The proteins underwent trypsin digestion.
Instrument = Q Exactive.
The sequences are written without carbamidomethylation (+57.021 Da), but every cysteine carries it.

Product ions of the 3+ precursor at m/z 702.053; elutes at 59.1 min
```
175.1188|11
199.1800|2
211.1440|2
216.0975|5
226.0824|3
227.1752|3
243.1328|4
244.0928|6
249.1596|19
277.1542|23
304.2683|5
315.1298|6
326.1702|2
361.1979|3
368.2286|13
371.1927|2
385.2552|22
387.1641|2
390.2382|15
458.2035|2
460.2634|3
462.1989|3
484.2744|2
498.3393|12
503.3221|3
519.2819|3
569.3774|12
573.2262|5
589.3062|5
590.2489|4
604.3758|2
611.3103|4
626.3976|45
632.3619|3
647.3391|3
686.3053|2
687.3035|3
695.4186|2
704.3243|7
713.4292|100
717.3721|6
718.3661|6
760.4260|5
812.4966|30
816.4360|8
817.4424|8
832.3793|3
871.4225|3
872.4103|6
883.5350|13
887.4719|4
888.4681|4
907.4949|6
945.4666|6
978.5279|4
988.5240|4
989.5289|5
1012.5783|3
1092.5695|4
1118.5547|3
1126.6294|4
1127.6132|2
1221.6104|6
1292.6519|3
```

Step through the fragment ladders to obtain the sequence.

The neutral mass of the precursor (m/z 702.053, 3+) is 2103.137 Da.

We read the y series from the C-terminus, starting from water plus a proton (19.018):
y1 175.1188: +156.1010 = R
y3 385.2552: +210.1364 = a gap, perhaps L/I + P
y4 498.3393: +113.0841 = L/I
y5 569.3774: +71.0381 = A
y6 626.3976: +57.0202 = G
y7 713.4292: +87.0316 = S
y8 812.4966: +99.0674 = V
y9 883.5350: +71.0384 = A
y10 1012.5783: +129.0433 = E
y11 1126.6294: +114.0511 = N
What remains between the final y ion and the whole peptide (MH+)? 977.52 = an unassigned stretch

b ladder from the N-terminus, baseline proton = 1.007:
b2 277.1542: +276.1469 = a gap, perhaps L/I + Y
b3 390.2382: +113.0840 = L/I
b4 503.3221: +113.0839 = L/I
b5 632.3619: +129.0398 = E
b6 760.4260: +128.0641 = Q
b7 907.4949: +147.0689 = F
b8 978.5279: +71.0330 = A
b9 1092.5695: +114.0416 = N
b10 1221.6104: +129.0409 = E
b11 1292.6519: +71.0415 = A

What the steps support is [276.1469 Da]LLEQFANEAVSGAL[210.1364 Da]R; they leave the rest open. Each L may be isoleucine.

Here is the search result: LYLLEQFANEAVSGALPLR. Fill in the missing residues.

Gap 276.1469 -> LY (276.147)
Gap 210.1364 -> PL (210.137)
Total: 2103.136 Da calculated, 2103.137 Da from the precursor.

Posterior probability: 0.99
Labelled peaks:
175.12  y1
199.18  internal-LL-28
211.14  internal-LP
216.10  internal-SGA
226.08  internal-NE-18
227.18  internal-LL
243.13  internal-LE
244.09  internal-NE
249.16  a2
277.15  b2
315.13  internal-ANE
368.23  y3-17
371.19  internal-LEQ
385.26  y3
390.24  b3
462.20  internal-FANE
484.27  internal-LLEQ
498.34  y4
503.32  b4
519.28  internal-YLLE
569.38  y5
626.40  y6
632.36  b5
695.42  y7-18
713.43  y7
760.43  b6
812.50  y8
883.54  y9
907.49  b7
978.53  b8
1012.58  y10
1092.57  b9
1126.63  y11
1221.61  b10
1292.65  b11
Probably mixed in: NPCFALPALETAVQEVWR [z=3] - y2 361.20, y3 460.26, y4 589.31, y5 717.37, y6 816.44, y7 887.47, y8 988.52